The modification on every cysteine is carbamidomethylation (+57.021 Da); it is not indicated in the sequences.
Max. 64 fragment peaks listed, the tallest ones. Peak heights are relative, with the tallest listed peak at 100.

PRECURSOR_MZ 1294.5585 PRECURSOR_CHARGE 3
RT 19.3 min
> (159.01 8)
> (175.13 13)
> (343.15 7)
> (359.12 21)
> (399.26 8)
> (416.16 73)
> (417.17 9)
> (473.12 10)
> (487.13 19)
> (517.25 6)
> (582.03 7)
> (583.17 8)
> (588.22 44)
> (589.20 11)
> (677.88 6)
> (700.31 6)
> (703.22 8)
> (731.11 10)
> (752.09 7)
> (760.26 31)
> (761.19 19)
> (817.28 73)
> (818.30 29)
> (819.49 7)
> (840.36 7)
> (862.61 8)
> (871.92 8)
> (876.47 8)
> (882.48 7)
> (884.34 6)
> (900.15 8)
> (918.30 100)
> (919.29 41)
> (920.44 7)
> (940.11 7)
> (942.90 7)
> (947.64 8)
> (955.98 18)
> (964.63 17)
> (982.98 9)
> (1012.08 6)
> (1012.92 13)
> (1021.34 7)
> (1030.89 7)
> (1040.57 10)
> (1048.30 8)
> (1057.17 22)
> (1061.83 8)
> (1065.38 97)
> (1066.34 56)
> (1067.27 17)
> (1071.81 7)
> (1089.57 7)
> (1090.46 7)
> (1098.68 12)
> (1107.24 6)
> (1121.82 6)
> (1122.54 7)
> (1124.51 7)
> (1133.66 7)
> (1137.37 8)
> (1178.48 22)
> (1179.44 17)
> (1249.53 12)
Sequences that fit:
- LSESEGQHGSEENENNGENATSSSASALFTGGDTAGPSR (confident, 99%)
Modified residues: none
Formula: C153H237N49O70
Precursor mass error: +1.2 ppm
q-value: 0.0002
Neutral mass: 3880.654 Da
Order not shown by the fragments: L1-Q7, H8-E18, T21-S26, P37-S38
Peak labels: 175.13 y1, 359.12 y3, 416.16 y4, 487.13 y5, 588.22 y6, 589.20 y6 M+1, 703.22 y7, 731.11 b7, 760.26 y8, 761.19 y8 M+1, 817.28 y9, 818.30 y9 M+1, 876.47 y19-H2O^2+, 918.30 y10, 919.29 y10 M+1, 964.63 b18^2+, 1021.34 b19^2+, 1057.17 b20^2+, 1065.38 y11, 1066.34 y11 M+1, 1178.48 y12, 1179.44 y12 M+1, 1249.53 y13

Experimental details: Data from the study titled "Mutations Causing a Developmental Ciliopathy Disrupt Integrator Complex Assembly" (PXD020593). Species listed for the study: Drosophila melanogaster and Homo sapiens. Digestion was done with trypsin. The mass spectrometer was Orbitrap Fusion. Fragment m/z values are accurate only to about 0.5.